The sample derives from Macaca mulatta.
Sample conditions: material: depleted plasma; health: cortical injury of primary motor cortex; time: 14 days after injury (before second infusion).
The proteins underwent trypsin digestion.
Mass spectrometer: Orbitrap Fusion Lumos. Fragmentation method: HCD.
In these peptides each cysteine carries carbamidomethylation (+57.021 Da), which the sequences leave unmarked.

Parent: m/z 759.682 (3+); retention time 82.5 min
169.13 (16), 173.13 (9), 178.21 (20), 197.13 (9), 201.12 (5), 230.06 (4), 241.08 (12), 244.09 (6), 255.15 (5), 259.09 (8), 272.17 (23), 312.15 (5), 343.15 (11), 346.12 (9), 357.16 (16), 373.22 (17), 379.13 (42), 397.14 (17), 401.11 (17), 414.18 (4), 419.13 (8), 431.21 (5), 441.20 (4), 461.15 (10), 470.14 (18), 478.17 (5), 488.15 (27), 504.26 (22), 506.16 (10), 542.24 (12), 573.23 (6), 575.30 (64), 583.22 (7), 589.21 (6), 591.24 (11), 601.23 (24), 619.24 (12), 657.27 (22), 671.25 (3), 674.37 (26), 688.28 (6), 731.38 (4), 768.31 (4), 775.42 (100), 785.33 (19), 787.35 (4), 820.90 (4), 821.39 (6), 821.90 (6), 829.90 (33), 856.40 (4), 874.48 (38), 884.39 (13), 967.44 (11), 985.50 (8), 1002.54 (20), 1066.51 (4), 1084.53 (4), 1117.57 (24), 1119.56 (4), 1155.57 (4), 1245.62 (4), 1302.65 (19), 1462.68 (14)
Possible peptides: {"EECSIPVCGQDQVTVAMTPR": "99%"}
Monoisotopic mass: 2276.0235 Da | Intensity explained: 74% | Bond coverage: 16 of 19 | Measured neutral mass: 2276.024 Da | Stretches of unproven order: P6-V7, P19-R20
Peaks accounted for: y7 = 775.42; y5 = 575.30; y8 = 874.48; y15++ = 829.90; b4-H2O = 488.15; y6 = 674.37; y10 = 1117.57; b5-H2O = 601.23; y2 = 272.17; y4 = 504.26; int. PVCGQD = 657.27; y9 = 1002.54; y12 = 1302.65; b3-H2O = 401.11; y3 = 373.22; int. PVC = 357.16; int. PV-CO = 169.13; y13 = 1462.68; b2-H2O = 241.08; b5 = 619.24; int. PVCGQ = 542.24; a5 = 591.24; b4 = 506.16; int. CGQD = 461.15; int. SI-CO = 173.13; int. PV = 197.13; int. CGQ = 346.12; b3 = 419.13; b2 = 259.09; y15-NH3++ iso1 = 821.90; int. QD = 244.09; y15-NH3++ = 821.39; int. SI = 201.12; y2-NH3 = 255.15; int. PVCG = 414.18; y11 = 1245.62; y15-H2O++ = 820.90